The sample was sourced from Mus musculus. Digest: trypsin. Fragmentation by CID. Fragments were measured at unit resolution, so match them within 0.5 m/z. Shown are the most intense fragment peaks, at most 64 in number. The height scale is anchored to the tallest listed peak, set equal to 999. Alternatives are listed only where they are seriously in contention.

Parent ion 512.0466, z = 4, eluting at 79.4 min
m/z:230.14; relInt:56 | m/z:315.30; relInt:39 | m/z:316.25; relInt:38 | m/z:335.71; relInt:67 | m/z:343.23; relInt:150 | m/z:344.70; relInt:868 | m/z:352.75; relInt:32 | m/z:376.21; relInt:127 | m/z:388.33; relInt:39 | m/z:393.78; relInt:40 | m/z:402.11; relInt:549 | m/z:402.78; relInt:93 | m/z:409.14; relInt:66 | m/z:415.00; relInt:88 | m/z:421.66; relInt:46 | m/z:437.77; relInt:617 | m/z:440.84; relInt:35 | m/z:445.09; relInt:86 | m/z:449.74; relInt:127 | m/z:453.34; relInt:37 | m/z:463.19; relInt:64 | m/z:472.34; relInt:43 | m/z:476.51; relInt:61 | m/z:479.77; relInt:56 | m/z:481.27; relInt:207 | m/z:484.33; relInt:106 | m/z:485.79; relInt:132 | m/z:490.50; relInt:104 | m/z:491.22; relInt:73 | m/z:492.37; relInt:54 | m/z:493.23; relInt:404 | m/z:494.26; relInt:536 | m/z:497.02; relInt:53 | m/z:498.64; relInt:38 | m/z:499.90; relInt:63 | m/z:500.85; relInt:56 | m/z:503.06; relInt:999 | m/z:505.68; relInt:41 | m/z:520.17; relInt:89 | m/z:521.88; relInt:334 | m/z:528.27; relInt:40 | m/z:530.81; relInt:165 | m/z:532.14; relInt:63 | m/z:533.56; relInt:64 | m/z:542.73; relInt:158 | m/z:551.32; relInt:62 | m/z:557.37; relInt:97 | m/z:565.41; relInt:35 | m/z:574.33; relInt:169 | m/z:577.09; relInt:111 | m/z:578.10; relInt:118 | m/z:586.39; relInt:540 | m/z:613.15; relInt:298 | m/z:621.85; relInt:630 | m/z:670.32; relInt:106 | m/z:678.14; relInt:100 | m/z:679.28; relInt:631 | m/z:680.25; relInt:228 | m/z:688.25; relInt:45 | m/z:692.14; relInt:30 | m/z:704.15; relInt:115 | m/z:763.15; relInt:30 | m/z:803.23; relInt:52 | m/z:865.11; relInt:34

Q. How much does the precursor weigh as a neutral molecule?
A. Result 2044.157 Da; calc: (m/z − 1.00728) × 4.

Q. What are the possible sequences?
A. [TMT6plex]-SVSSNVASVSPIPAGSK[TMT6plex], probability 99%

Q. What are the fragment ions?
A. {"y1": 376.21, "y2": 463.19, "y3": 520.17, "y5": 688.25, "y5²⁺": 344.70, "y7²⁺": 449.74, "y8²⁺": 493.23, "y9²⁺": 542.73, "y10²⁺": 586.39, "y11²⁺": 621.85, "b3": 503.06, "b5": 704.15, "b6": 803.23, "b7²⁺": 437.77, "b8²⁺": 481.27, "b9²⁺": 530.81, "b10²⁺": 574.33, "b12²⁺": 679.28, "y2-H2O": 445.09, "y8-H2O²⁺": 484.33, "b9-H2O²⁺": 521.88, "b12-H2O²⁺ or y5-H2O": 670.32}

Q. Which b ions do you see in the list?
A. b3, b5, b6, b7, b8, b9, b10 and b12.

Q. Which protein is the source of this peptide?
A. Cytoplasmic dynein 1 light intermediate chain 1 (Dync1li1, Q8R1Q8), residues 412 to 428.